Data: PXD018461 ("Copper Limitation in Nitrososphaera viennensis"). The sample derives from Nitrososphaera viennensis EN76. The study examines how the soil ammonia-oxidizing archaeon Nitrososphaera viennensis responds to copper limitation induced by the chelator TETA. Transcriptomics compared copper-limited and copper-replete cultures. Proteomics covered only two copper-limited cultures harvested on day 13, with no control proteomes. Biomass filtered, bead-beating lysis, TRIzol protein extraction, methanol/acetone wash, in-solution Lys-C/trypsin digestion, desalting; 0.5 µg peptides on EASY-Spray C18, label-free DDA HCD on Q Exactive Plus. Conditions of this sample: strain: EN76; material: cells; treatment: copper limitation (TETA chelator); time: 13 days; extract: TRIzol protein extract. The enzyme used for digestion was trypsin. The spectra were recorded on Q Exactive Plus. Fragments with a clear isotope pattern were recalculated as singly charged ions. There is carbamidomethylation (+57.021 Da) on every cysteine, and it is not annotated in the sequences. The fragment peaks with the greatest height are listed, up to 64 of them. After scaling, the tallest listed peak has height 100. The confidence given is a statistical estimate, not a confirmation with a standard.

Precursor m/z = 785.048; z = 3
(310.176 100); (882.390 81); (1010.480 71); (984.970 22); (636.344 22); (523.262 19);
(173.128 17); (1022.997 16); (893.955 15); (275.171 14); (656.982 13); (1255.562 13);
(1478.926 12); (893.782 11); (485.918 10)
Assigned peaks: 310.176 y2, 882.390 y7, 1010.480 y8, 523.262 b5, 636.344 b6, 173.128 a2
Peptide call: ISGQHIADYASSLKANEEEYK
P(correct): 90%
Lower-ranked matches: none close
PTMs: none; Formula: C102H157N27O37; Bonds covered: 5 of 20; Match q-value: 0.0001; Protein match: Large ribosomal subunit protein uL18 (rpl18p, A0A060HR24); Position in protein: 138-158; Protein's organism: Nitrososphaera viennensis